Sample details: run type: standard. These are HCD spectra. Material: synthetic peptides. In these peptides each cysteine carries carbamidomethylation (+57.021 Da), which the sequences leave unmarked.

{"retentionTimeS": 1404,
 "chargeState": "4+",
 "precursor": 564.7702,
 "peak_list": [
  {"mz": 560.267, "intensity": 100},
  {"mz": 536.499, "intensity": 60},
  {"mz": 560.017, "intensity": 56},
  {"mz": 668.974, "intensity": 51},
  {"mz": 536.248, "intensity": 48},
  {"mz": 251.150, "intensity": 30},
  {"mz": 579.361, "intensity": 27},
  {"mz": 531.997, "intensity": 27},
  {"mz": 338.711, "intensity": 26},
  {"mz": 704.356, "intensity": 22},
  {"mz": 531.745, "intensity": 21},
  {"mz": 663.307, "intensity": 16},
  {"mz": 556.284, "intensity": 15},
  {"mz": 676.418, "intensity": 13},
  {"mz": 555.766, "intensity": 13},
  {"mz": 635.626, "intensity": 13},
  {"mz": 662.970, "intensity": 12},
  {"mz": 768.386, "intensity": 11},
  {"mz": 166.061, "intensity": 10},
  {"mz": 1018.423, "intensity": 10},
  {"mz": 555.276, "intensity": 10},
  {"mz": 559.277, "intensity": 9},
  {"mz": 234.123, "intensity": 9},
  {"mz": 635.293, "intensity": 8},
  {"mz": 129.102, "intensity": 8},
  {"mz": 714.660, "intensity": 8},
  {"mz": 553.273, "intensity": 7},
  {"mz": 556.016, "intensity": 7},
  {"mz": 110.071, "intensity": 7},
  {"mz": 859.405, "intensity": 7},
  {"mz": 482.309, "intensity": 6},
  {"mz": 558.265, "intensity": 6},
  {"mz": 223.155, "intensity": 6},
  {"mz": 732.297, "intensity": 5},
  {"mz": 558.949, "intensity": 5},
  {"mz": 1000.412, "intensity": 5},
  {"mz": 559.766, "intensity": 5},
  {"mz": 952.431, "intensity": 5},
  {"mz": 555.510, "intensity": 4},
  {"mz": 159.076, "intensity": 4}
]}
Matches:
1. IHTGEKPYICSECGSSFRK, probability 60%
Precursor neutral mass: 2255.052 Da
Assignments:
635.626 → y16 3+
536.499 → y18 4+
251.150 → b2
129.102 → y1-H2O
952.431 → y8-H2O
635.293 → b11-NH3 2+
223.155 → a2
560.267 → parent-H2O 4+
110.071 → immonium H